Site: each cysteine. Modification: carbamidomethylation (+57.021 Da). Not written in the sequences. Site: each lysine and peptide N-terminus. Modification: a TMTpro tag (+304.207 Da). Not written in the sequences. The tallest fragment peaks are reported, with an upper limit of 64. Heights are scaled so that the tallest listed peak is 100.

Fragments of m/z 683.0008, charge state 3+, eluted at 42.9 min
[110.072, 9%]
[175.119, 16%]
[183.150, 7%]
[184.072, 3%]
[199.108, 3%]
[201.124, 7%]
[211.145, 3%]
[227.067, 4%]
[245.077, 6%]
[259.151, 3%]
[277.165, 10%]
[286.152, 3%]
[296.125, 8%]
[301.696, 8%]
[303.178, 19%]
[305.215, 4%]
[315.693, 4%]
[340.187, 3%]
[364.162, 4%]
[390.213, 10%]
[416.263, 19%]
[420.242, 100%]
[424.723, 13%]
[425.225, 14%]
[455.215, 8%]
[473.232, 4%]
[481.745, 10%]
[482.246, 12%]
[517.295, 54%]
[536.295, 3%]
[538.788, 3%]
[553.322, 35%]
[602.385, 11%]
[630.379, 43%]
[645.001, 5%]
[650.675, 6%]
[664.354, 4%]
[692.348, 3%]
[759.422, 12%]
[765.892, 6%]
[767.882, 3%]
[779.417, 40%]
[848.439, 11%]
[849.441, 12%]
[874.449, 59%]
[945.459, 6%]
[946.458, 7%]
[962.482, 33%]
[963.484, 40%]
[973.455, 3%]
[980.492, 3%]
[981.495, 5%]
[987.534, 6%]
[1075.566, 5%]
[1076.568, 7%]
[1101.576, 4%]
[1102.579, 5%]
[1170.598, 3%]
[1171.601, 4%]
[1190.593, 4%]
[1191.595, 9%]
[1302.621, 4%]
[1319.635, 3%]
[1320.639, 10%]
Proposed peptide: DPIEDINS[Phospho]PEHIQR (99%)
Mods: phosphorylation on S8
Elemental formula: C78[13C]7H137N22[15N]2O32P
Share of listed intensity explained: 85%
Bond coverage: 12 of 13
Protein: Gamma-aminobutyric acid type B receptor subunit 2 (Gabbr2, Q80T41)
Explained peaks:
110.072	immonium H
175.119	y1
183.150	int PI-CO
211.145	int PI
227.067	int ED-H2O
245.077	int ED
277.165	y4(2+)
286.152	y2-NH3
303.178	y2
305.215	cleaved tag
340.187	int PIE
364.162	int PEH
390.213	y6(2+)
416.263	y3
420.242	b1
424.723	y7-H3PO4(2+)
425.225	y7-H3PO4(2+) isotope
455.215	int PIED
481.745	y8-H3PO4(2+)
482.246	y8-H3PO4(2+) isotope
517.295	b2
536.295	y4-NH3
553.322	y4
602.385	a3
630.379	b3
664.354	y5-H2O
759.422	b4
779.417	y6
848.439	y7-H3PO4
849.441	y7-H3PO4 isotope
874.449	b5
962.482	y8-H3PO4
963.484	y8-H3PO4 isotope
987.534	b6
1075.566	y9-H3PO4
1101.576	b7
1102.579	b7 isotope
1170.598	b8-H3PO4
1171.601	b8-H3PO4 isotope
1190.593	y10-H3PO4
1319.635	y11-H3PO4

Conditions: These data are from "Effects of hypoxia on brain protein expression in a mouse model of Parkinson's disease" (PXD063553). Source species: Mus musculus. Sample conditions: strain: C57BL/6J; material: substantia nigra; extract: phosphopeptide enrichment (Fe-NTA); method: TMTpro multiplex, Orbitrap LC-MS/MS; mixed conditions: alpha-synuclein monomer or preformed fibril injection, normoxia (21% oxygen) or hypoxia (11% oxygen). Digest: trypsin. Spectra were acquired by HCD fragmentation.